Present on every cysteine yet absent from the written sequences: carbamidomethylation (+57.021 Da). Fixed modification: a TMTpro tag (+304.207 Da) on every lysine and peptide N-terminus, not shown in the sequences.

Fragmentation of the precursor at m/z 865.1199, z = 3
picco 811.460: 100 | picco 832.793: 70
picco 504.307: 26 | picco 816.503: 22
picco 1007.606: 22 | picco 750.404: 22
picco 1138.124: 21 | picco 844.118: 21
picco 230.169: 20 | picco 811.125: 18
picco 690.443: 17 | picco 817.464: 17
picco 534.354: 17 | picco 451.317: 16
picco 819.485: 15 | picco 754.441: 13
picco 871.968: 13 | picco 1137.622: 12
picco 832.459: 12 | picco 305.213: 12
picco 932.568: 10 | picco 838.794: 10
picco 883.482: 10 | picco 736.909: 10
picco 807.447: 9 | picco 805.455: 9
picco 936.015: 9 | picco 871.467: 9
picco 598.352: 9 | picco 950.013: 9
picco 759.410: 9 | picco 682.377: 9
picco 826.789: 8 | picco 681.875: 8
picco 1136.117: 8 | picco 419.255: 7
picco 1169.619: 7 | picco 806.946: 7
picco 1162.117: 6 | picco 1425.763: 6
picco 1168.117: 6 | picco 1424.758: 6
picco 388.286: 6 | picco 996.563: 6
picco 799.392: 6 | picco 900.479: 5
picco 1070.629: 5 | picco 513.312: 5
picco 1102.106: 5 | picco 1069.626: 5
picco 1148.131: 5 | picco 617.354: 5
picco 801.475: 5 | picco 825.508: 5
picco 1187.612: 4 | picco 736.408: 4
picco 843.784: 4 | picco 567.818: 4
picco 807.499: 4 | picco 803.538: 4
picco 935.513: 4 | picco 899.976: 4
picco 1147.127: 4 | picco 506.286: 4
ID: NSKS[Phospho]PEEHLEGVM[Oxidation]K (near certain)
Theoretical neutral mass: 2592.3440 Da
Matched intensity: 41%
Cleavages seen: 7 of 13
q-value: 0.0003
Neutral mass: 2592.338 Da
Residues whose order the peaks leave open: K3-H8, G11-V12
Marked peaks:
451.32 → y1
598.35 → y2
754.44 → y4
883.48 → y5
996.56 → y6
419.26 → b1
506.29 → b2
799.39 → b8++
534.35 → y2-CH4SO
690.44 → y4-CH4SO
819.49 → y5-CH4SO
932.57 → y6-CH4SO
1069.63 → y7-CH4SO
1424.76 → y10-CH4SO
1007.61 → b4-H3PO4
504.31 → b4-H3PO4++
617.35 → b6-H3PO4++
681.88 → b7-H3PO4++
750.40 → b8-H3PO4++
806.95 → b9-H3PO4++
871.47 → b10-H3PO4++
899.98 → b11-H3PO4++
832.46 → p-H3PO4+++
843.78 → p-CH4SO+++
305.21 → tag ion
682.38 → b7-H3PO4++ isotope
807.45 → b9-H3PO4++ isotope
871.97 → b10-H3PO4++ isotope
900.48 → b11-H3PO4++ isotope
1070.63 → y7-CH4SO isotope
1425.76 → y10-CH4SO isotope

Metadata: Recorded for this sample: fraction: 6. Enzyme used for proteolysis: trypsin. Fragmentation used: HCD.